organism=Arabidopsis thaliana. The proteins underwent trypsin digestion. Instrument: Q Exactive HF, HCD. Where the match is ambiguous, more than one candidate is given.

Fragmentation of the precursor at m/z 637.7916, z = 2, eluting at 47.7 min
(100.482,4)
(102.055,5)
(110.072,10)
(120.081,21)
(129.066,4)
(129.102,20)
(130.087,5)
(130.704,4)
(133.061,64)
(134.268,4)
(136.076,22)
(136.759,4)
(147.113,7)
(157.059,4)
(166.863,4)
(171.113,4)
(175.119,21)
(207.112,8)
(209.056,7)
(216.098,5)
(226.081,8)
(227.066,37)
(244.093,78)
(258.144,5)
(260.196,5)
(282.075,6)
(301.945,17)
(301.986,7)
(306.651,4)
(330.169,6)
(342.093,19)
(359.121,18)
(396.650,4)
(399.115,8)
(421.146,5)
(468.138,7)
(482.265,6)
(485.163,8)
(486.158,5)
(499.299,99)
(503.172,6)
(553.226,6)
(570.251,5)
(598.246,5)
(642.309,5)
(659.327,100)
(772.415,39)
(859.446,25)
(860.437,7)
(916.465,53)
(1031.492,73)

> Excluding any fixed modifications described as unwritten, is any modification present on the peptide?
Yes, this peptide has carbamidomethylation on C7.

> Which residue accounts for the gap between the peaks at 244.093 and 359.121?
Delta = 115.028; match: aspartate (D) (residue mass 115.027).

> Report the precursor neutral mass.
From (m/z − 1.00728) × 2 we get 1273.569 Da.

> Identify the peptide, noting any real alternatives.
DQDGSIC(cam)PNIR (0.99)

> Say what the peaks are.
y1 175.119; a2 216.098; b2-H2O 226.081; b2-NH3 227.066; b2 244.093; internal GSI 258.144; y5^2+ 330.169; b3-NH3 342.093; b3 359.121; b4-NH3 399.115; b5-H2O 485.163; y4 499.299; b5 503.172; b6-H2O 598.246; y5-NH3 642.309; y5 659.327; y6 772.415; y7 859.446; y8 916.465; y9 1031.492

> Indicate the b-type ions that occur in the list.
b2, b3 and b5.

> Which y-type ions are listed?
y1, y4, y5, y6, y7, y8 and y9.

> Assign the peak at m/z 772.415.
The peak at m/z 772.415 comes from y6, that is, the last 6 residues (ICPNIR), charge 1+.